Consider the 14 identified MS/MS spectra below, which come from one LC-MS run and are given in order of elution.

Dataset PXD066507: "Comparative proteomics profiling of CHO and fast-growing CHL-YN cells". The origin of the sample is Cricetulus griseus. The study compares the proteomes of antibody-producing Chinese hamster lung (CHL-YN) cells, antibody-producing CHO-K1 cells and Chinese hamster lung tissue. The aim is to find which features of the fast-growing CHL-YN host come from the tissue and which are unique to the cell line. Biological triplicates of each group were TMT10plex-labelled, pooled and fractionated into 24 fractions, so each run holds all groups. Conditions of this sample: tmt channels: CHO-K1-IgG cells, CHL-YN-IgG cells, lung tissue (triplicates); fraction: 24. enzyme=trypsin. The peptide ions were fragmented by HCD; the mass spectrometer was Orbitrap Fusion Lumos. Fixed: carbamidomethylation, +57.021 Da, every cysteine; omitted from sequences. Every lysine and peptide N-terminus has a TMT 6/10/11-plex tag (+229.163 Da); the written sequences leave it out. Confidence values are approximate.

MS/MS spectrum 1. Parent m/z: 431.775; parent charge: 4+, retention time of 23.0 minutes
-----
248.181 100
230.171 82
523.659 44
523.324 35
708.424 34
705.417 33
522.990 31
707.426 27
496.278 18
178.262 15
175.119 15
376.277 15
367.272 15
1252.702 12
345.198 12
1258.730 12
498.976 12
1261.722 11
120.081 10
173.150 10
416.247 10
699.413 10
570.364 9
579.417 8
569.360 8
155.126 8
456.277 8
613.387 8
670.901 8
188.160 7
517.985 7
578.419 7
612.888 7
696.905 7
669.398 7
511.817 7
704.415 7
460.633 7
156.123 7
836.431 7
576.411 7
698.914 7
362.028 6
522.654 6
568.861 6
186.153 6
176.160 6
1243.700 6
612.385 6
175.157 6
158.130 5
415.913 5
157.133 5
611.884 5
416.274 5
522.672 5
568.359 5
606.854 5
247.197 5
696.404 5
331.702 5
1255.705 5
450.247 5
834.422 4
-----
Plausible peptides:
- DKSSDKK (confidence 90%)
Bonds covered: 4 of 6
Precursor neutral mass: 1723.071 Da
Identified fragments:
- intact tag, 230.171
- b_1, 345.198
- y_2++, 367.272
- y_1, 376.277
- y_3-NH3++, 416.274
- y_6+++, 460.633
- b_5++, 496.278
- y_5++, 511.817

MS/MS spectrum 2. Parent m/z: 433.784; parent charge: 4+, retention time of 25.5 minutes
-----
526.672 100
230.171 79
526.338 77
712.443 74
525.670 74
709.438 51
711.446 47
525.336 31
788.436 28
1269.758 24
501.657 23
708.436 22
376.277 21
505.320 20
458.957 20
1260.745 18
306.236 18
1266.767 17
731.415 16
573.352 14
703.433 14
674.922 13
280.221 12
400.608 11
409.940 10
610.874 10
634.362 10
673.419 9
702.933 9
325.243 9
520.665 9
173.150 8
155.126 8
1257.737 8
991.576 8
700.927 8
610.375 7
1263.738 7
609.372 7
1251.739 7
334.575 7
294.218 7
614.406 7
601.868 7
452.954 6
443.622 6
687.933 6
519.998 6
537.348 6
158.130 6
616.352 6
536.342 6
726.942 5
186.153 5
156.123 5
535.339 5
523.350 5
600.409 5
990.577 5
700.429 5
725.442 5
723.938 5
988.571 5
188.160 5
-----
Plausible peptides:
- KKGPEEK (confidence 90%)
Bonds covered: 6 of 6
Precursor neutral mass: 1731.107 Da
Identified fragments:
- intact tag, 230.171
- b_1++, 294.218
- b_3+++, 334.575
- y_1, 376.277
- b_5+++, 409.940
- b_6+++, 452.954
- y_2, 505.320
- y_6++, 573.352
- b_5++, 614.406
- y_3-H2O, 616.352
- y_3, 634.362
- y_4, 731.415
- y_5, 788.436

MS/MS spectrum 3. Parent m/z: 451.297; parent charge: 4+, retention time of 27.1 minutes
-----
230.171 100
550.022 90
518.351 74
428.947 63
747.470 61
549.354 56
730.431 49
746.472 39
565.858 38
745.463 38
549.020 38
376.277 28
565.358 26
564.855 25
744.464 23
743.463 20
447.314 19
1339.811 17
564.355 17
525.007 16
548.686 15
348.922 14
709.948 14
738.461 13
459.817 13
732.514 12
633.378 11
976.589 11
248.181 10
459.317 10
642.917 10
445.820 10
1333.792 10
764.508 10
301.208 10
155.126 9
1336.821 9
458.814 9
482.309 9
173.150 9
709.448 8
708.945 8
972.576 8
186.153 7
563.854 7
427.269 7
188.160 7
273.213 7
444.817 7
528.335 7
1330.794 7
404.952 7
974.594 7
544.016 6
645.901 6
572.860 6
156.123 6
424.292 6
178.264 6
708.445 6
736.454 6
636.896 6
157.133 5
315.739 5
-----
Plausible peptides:
- AKGKPDAAK (confidence 99%)
Bonds covered: 7 of 8
Precursor neutral mass: 1801.159 Da
Identified fragments:
- intact tag, 230.171
- a_1, 273.213
- b_1, 301.208
- y_1, 376.277
- b_6+++, 428.947
- y_2, 447.314
- y_3, 518.351
- y_7-H2O++, 563.854
- y_7++, 572.860
- y_4, 633.378
- b_6++, 642.917
- y_5, 730.431

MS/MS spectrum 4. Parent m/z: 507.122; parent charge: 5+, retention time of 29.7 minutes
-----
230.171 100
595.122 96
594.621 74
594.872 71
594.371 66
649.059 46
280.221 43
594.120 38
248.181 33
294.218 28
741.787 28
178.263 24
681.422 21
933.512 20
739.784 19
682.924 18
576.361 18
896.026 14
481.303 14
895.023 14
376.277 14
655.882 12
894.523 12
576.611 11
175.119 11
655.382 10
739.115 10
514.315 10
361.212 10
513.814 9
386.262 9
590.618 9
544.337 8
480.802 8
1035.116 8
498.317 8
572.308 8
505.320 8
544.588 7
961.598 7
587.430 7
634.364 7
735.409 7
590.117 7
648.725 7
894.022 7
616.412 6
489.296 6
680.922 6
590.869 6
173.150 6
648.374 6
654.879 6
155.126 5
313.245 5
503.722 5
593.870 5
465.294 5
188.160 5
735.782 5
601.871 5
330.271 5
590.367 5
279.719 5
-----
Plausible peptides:
- KPAEKKPTTEEK (confidence 90%)
Bonds covered: 6 of 11
Precursor neutral mass: 2530.574 Da
Identified fragments:
- intact tag, 230.171
- b_1++, 294.218
- y_1, 376.277
- precursor-NH3^5, 503.722
- y_2, 505.320
- b_1, 587.430
- y_3, 634.364
- y_11+++, 649.059
- y_4, 735.409
- y_6, 933.512

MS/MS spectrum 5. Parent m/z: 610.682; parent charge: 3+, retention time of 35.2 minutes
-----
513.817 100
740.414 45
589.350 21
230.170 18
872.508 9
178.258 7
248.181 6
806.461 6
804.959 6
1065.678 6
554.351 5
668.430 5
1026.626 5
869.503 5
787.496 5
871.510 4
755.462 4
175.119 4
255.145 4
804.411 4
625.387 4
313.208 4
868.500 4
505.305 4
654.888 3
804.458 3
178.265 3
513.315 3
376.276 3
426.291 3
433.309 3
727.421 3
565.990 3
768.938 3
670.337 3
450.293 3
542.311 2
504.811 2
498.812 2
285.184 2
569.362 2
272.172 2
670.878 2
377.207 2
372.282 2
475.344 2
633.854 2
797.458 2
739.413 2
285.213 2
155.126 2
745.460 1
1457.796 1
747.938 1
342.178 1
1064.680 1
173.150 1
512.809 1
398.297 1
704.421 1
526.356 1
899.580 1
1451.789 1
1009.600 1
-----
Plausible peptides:
- M(ox)LQADPNKVSPR (confidence 90%)
Bonds covered: 5 of 11
Protein match: RNA-splicing ligase RtcB homolog (Rtcb, A0A061IPK2)
Precursor neutral mass: 1829.024 Da
Identified fragments:
- y_1, 175.119
- intact tag, 230.170
- y_2-NH3, 255.145
- y_2, 272.172
- y_3-NH3, 342.178
- b_1, 377.207
- b_2-CH4SO, 426.291
- y_7-H2O++, 504.811
- y_7-NH3++, 505.305
- y_7++, 513.817
- b_3-CH4SO, 554.351
- int(PNK), 569.362
- precursor-CH4SO+++, 589.350
- b_4-CH4SO, 625.387
- int(PNKV), 668.430
- y_10++, 670.878
- y_11++, 727.421
- b_5-CH4SO, 740.414
- int(PNKVS), 755.462
- b_5, 804.411
- y_7-NH3, 1009.600
- y_7, 1026.626

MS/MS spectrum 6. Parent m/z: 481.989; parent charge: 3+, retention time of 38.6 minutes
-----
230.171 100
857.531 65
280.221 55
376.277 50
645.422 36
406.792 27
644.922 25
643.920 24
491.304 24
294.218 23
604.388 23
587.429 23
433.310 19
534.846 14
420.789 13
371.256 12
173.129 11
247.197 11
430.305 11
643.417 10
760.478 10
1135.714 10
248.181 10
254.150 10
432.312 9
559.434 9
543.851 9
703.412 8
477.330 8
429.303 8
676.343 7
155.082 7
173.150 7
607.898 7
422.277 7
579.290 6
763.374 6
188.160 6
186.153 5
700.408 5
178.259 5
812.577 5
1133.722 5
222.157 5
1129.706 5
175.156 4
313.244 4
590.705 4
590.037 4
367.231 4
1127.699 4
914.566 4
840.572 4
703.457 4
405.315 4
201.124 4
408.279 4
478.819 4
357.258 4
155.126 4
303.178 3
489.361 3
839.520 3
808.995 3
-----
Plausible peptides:
- KPGVIDK (confidence 99%)
Bonds covered: 6 of 6
Protein match: Nuclear pore complex protein Nup93 (Nup93, A0A8C2MRW7)
Precursor neutral mass: 1442.945 Da
Identified fragments:
- intact tag, 230.171
- int(PGV), 254.150
- b_1++, 294.218
- b_3++, 371.256
- y_1, 376.277
- b_4++, 420.789
- b_5++, 477.330
- y_2, 491.304
- b_6++, 534.846
- a_1, 559.434
- b_1, 587.429
- y_3, 604.388
- y_4, 703.457
- y_5, 760.478
- a_4, 812.577
- y_6-H2O, 839.520
- b_4, 840.572
- y_6, 857.531

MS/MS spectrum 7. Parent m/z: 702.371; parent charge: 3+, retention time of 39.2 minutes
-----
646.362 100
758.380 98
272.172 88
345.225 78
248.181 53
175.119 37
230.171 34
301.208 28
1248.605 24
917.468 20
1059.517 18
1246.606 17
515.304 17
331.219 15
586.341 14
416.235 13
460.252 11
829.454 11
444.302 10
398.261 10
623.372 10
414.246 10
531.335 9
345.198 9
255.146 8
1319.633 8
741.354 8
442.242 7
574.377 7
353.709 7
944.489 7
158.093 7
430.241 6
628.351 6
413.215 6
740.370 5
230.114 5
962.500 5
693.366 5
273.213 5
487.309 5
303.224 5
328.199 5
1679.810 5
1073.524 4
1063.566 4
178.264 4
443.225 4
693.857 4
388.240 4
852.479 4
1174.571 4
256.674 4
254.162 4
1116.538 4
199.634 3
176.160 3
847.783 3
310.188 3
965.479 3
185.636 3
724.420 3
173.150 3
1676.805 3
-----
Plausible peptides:
- DAVAPGEYKAEEDPR (confidence 90%)
Bonds covered: 6 of 14
Protein match: Membrane-associated phosphatidylinositol transfer protein 1 (Pitpnm1, G3I3Z0)
Precursor neutral mass: 2104.091 Da
Identified fragments:
- y_1-NH3, 158.093
- y_1, 175.119
- intact tag, 230.171
- y_2-H2O, 254.162
- y_2-NH3, 255.146
- y_2, 272.172
- b_1, 345.198
- a_2, 388.240
- b_2, 416.235
- a_3, 487.309
- b_3, 515.304
- b_4, 586.341
- b_13++, 917.468

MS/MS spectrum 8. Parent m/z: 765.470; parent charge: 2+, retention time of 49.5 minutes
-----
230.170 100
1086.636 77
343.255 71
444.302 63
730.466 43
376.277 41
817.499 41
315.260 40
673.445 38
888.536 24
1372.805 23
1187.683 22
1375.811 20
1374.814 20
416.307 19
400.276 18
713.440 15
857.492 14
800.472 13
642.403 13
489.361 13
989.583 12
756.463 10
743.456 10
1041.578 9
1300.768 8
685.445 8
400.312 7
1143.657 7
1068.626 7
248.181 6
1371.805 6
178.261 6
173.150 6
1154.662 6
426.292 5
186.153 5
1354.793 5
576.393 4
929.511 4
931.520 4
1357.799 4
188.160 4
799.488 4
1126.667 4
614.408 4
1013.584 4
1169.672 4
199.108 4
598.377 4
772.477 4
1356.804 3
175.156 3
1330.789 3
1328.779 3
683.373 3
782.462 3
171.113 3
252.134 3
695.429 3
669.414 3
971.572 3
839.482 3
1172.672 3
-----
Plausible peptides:
- LTPTASGPSLK (confidence 99%)
Bonds covered: 10 of 10
Precursor neutral mass: 1528.925 Da
Identified fragments:
- int(TP-CO), 171.113
- int(TP), 199.108
- intact tag, 230.170
- a_1, 315.260
- b_1, 343.255
- y_1, 376.277
- a_2, 416.307
- b_2-H2O, 426.292
- b_2, 444.302
- y_2, 489.361
- y_3, 576.393
- a_4, 614.408
- b_4, 642.403
- y_4, 673.445
- a_5, 685.445
- b_5-H2O, 695.429
- b_5, 713.440
- y_5, 730.466
- precursor-H2O++, 756.463
- a_6, 772.477
- b_6-H2O, 782.462
- y_6-H2O, 799.488
- b_6, 800.472
- y_6, 817.499
- b_7-H2O, 839.482
- b_7, 857.492
- y_7, 888.536
- y_8-H2O, 971.572
- y_8, 989.583
- a_9, 1013.584
- b_9, 1041.578
- y_9-H2O, 1068.626
- y_9, 1086.636
- a_10, 1126.667
- b_10, 1154.662
- y_10-H2O, 1169.672
- y_10, 1187.683

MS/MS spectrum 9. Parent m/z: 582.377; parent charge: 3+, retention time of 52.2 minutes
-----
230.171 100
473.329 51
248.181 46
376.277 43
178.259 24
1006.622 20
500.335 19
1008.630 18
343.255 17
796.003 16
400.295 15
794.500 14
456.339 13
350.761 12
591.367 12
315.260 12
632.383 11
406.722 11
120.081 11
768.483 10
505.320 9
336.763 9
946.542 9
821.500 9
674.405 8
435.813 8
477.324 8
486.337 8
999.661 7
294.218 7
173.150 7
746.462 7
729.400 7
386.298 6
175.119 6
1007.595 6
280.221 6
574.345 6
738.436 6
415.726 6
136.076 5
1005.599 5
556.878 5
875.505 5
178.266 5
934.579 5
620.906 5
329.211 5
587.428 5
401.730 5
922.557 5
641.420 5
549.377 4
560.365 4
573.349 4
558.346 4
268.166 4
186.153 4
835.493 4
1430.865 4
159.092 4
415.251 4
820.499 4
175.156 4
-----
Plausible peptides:
- KIVAELQEK (confidence 99%)
Bonds covered: 8 of 8
Precursor neutral mass: 1744.109 Da
Identified fragments:
- intact tag, 230.171
- b_1++, 294.218
- b_2++, 350.761
- y_1, 376.277
- b_3++, 400.295
- b_4++, 435.813
- b_5++, 500.335
- y_2, 505.320
- b_6++, 556.878
- b_1, 587.428
- b_7++, 620.906
- y_4, 746.462
- y_5, 875.505
- y_6, 946.542
- b_5, 999.661

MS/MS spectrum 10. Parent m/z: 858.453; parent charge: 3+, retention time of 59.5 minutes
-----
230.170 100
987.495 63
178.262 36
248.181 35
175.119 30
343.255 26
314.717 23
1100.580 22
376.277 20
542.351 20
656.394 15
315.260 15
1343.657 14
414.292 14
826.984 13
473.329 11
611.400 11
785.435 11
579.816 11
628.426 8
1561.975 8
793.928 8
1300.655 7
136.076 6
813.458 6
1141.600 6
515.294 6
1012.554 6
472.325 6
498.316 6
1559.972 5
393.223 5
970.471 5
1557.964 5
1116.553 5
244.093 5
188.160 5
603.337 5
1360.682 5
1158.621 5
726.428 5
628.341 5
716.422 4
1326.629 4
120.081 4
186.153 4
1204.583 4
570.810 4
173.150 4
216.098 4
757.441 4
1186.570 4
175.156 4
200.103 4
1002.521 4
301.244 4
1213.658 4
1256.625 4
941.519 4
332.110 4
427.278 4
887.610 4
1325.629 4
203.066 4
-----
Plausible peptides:
- IAQNESDLISDEAQSDLALRR (confidence 99%)
Bonds covered: 12 of 20
Precursor neutral mass: 2572.337 Da
Identified fragments:
- y_1, 175.119
- int(AQ), 200.103
- int(SD), 203.066
- int(QS), 216.098
- intact tag, 230.170
- int(NE), 244.093
- y_5++, 314.717
- a_1, 315.260
- int(ESD), 332.110
- b_1, 343.255
- b_2, 414.292
- y_3-NH3, 427.278
- y_4-NH3, 498.316
- y_9++, 515.294
- b_3, 542.351
- y_10-H2O++, 570.810
- y_10++, 579.816
- y_5-NH3, 611.400
- y_5, 628.426
- b_4, 656.394
- y_6-NH3, 726.428
- a_5, 757.441
- b_5, 785.435
- y_14++, 793.928
- y_7-NH3, 813.458
- y_8-NH3, 941.519
- b_7-NH3, 970.471
- b_7, 987.495
- y_9-NH3, 1012.554
- b_8, 1100.580
- y_10-NH3, 1141.600
- y_10, 1158.621
- b_9, 1213.658
- y_11-NH3, 1256.625
- y_12-NH3, 1343.657
- y_12, 1360.682

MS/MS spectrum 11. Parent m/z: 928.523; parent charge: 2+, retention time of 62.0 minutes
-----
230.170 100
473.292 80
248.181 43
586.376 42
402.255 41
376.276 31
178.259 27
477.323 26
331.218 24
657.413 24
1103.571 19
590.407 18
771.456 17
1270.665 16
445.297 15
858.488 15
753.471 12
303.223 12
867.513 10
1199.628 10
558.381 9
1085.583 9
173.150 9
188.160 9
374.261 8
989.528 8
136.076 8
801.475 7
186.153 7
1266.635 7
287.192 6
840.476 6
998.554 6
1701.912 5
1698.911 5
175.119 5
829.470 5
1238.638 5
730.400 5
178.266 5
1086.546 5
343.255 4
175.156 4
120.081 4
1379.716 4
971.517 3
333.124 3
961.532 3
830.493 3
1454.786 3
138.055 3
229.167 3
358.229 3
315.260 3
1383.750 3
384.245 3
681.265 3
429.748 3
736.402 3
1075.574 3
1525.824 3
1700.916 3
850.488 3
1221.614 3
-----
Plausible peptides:
- TAAIANSMNYLTK (confidence 99%)
Bonds covered: 12 of 12
Precursor neutral mass: 1855.031 Da
Identified fragments:
- Imm-Y, 136.076
- intact tag, 230.170
- a_1, 303.223
- b_1, 331.218
- int(NSM), 333.124
- a_2, 374.261
- y_1, 376.276
- b_2-H2O, 384.245
- b_2, 402.255
- a_3, 445.297
- b_3, 473.292
- y_2, 477.323
- a_4, 558.381
- b_4, 586.376
- y_3, 590.407
- b_5, 657.413
- y_4, 753.471
- b_6, 771.456
- a_7, 830.493
- b_7-H2O, 840.476
- y_5-NH3, 850.488
- b_7, 858.488
- y_5, 867.513
- a_8, 961.532
- b_8-H2O, 971.517
- b_8, 989.528
- y_6, 998.554
- a_9, 1075.574
- y_7, 1085.583
- b_9-NH3, 1086.546
- b_9, 1103.571
- y_8, 1199.628
- a_10, 1238.638
- b_10, 1266.635
- y_9, 1270.665
- b_11, 1379.716
- y_10, 1383.750
- y_11, 1454.786
- y_12, 1525.824

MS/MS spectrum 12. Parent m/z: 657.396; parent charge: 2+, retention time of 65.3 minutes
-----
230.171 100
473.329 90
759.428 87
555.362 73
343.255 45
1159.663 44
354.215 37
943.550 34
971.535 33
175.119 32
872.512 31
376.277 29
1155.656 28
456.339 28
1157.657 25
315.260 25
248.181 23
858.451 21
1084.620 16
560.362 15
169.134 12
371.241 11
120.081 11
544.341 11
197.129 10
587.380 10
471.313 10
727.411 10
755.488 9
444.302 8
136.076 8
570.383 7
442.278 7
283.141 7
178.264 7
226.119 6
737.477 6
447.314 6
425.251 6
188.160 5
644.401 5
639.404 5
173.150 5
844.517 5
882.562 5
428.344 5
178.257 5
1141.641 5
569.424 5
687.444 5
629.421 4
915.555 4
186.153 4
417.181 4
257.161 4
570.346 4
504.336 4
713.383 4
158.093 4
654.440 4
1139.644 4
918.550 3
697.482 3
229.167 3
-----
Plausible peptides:
- LLMGDLAPVR (confidence 99%)
Bonds covered: 8 of 9
Protein match: ATP-binding cassette sub-family F member 3 (Abcf3, A0A8C2LA92)
Precursor neutral mass: 1312.777 Da
Identified fragments:
- y_1-NH3, 158.093
- int(PV-CO), 169.134
- y_1, 175.119
- int(PV), 197.129
- intact tag, 230.171
- y_2-NH3, 257.161
- a_1, 315.260
- b_1, 343.255
- y_3-NH3, 354.215
- y_3, 371.241
- int(LMGD), 417.181
- y_4-NH3, 425.251
- a_2, 428.344
- y_4, 442.278
- b_2, 456.339
- y_5, 555.362
- b_3, 587.380
- b_4, 644.401
- y_7, 727.411
- b_5, 759.428
- a_6, 844.517
- y_8, 858.451
- b_6, 872.512
- a_7, 915.555
- b_7, 943.550
- y_9, 971.535

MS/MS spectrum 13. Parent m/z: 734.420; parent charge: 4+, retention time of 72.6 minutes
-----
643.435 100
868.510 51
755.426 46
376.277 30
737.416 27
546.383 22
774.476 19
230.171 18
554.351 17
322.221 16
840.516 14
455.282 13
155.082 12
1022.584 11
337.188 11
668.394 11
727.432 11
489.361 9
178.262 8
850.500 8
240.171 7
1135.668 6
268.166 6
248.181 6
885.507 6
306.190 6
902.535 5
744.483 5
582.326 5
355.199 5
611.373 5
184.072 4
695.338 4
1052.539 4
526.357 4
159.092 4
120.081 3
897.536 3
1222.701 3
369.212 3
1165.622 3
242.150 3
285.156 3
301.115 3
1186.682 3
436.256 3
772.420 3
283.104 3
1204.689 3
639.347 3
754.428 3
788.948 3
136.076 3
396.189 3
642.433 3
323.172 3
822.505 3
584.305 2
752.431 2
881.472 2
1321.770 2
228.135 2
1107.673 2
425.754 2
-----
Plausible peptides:
- GPAVGGSLPGISVQGLEGNLQMPGIK (confidence 99%)
Bonds covered: 17 of 25
Precursor neutral mass: 2933.651 Da
Identified fragments:
- int(PG), 155.082
- int(VQ), 228.135
- intact tag, 230.171
- int(LQ), 242.150
- int(PAV), 268.166
- int(EGN-H2O), 283.104
- int(VQG), 285.156
- int(EGN), 301.115
- y_4++, 322.221
- int(GSLP), 355.199
- y_1, 376.277
- b_3, 455.282
- y_2, 489.361
- a_4, 526.357
- y_3, 546.383
- b_4, 554.351
- int(PGISVQ), 582.326
- b_5, 611.373
- y_4, 643.435
- b_6, 668.394
- a_7, 727.432
- b_7-H2O, 737.416
- b_7, 755.426
- y_5, 774.476
- a_8, 840.516
- b_8-H2O, 850.500
- b_8, 868.510
- y_6-NH3, 885.507
- y_6, 902.535
- b_10, 1022.584
- a_11, 1107.673
- b_11, 1135.668
- y_9, 1186.682
- b_12-H2O, 1204.689
- b_12, 1222.701
- b_13, 1321.770

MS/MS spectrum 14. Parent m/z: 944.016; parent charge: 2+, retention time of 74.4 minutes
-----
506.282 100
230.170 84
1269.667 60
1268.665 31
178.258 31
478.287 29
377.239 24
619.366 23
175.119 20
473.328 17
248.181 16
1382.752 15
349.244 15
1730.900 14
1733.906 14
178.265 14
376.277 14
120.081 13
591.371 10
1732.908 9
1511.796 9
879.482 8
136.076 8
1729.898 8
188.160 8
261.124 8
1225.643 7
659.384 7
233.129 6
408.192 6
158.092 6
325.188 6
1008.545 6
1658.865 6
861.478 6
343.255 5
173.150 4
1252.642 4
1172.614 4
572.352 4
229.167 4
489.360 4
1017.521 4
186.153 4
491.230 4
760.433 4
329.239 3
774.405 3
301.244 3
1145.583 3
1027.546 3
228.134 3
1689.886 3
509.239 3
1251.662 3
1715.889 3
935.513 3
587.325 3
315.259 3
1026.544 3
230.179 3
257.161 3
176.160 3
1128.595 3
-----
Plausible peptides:
- FEIPYFTTSGIQVR (confidence 99%)
Bonds covered: 9 of 13
Precursor neutral mass: 1886.017 Da
Identified fragments:
- Imm-F, 120.081
- Imm-Y, 136.076
- y_1-NH3, 158.092
- y_1, 175.119
- int(QV), 228.134
- intact tag, 230.170
- int(PY-CO), 233.129
- y_2-NH3, 257.161
- int(PY), 261.124
- a_1, 349.244
- b_1, 377.239
- int(PYF), 408.192
- a_2, 478.287
- b_2, 506.282
- int(PYFT), 509.239
- y_5, 572.352
- a_3, 591.371
- b_3, 619.366
- y_6, 659.384
- y_7, 760.433
- y_8, 861.478
- b_5, 879.482
- y_9, 1008.545
- b_6, 1026.544
- b_6 iso1, 1027.546
- y_11, 1268.665